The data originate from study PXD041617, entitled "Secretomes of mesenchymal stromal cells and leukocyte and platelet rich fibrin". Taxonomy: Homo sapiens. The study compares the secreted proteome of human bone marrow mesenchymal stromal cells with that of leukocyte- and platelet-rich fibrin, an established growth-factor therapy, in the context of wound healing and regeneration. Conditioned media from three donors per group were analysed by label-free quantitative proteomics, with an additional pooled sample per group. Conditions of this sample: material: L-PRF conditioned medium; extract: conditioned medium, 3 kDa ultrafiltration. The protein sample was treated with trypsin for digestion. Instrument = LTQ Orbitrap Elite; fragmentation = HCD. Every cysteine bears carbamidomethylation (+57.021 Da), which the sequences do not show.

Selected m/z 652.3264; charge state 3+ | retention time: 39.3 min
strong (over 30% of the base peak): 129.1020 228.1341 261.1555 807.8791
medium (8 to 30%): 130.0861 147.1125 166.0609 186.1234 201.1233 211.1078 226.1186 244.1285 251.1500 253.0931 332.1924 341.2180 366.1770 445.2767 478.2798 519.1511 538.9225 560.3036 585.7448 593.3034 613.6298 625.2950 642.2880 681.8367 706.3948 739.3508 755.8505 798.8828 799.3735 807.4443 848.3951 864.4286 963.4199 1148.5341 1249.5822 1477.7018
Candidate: VQIHDITGKDCQDIANK (99%)
Chemical formula: C81H135N25O29S
Error: -0.2 ppm
Matched intensity: 88%
Backbone bonds with an ion: 13 of 16
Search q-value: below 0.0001
Source protein: Fibrinogen gamma chain (FGG, P02679)
Protein positions: 169-185
Taxon: Homo sapiens
Marked peaks: y1-H2O 129.1020, y1-NH3 130.0861, y1 147.1125, int(GK) 186.1234, b2-NH3 211.1078, b2 228.1341, y2-NH3 244.1285, int(IH) 251.1500, int(HD) 253.0931, y2 261.1555, y3 332.1924, b3 341.2180, int(IHD) 366.1770, y4 445.2767, b4 478.2798, int(DCQD) 519.1511, y14^3 538.9225, y5 560.3036, b5 593.3034, y11^2 625.2950, y12^2 681.8367, b6 706.3948, y13^2 739.3508, b13^2 755.8505, y14-NH3^2 799.3735, y14^2 807.8791, y7 848.3951, y15^2 864.4286, y8 963.4199, y10 1148.5341, y11 1249.5822, y13 1477.7018